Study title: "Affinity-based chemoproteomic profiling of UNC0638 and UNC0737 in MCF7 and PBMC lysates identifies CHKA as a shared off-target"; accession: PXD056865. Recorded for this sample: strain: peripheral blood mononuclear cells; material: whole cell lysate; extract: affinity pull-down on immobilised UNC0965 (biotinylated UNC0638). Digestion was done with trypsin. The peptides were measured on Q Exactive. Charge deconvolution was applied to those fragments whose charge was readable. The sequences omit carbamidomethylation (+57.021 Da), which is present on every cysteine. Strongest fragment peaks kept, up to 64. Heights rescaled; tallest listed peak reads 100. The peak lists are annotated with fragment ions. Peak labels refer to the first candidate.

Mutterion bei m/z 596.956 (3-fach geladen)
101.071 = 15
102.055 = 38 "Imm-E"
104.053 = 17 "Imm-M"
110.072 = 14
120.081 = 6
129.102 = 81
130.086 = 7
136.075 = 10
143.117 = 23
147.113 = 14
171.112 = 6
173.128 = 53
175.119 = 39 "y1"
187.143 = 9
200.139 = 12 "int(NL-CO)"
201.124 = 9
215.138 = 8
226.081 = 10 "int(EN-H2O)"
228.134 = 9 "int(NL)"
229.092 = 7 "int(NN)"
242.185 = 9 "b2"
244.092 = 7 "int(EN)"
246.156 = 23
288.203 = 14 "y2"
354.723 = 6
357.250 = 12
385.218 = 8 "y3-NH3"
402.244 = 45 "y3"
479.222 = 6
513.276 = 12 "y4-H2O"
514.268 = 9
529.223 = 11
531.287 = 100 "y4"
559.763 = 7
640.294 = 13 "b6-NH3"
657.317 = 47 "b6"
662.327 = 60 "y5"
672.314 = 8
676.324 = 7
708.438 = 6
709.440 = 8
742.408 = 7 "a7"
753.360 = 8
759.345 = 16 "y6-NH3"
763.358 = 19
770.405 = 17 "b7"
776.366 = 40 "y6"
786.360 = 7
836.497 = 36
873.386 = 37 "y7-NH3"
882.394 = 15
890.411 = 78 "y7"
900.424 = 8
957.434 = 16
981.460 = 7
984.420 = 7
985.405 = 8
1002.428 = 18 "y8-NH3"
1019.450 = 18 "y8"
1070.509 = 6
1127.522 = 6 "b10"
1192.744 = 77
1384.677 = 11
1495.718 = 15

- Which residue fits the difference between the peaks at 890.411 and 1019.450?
  A gap of 129.039 fits glutamate (E), residue mass 129.043.

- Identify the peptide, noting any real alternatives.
  #1 LKDGENLENNMENLR [98%]

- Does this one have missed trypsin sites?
  1: after K2.

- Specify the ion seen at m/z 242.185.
  At m/z 242.185 the ion is b2, which denotes the first 2 residues (LK), charge 1+.

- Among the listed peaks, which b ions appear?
  b2, b6, b7 and b10.

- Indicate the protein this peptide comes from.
  Ras GTPase-activating protein 3 (RASA3, Q14644), residues 417 to 431.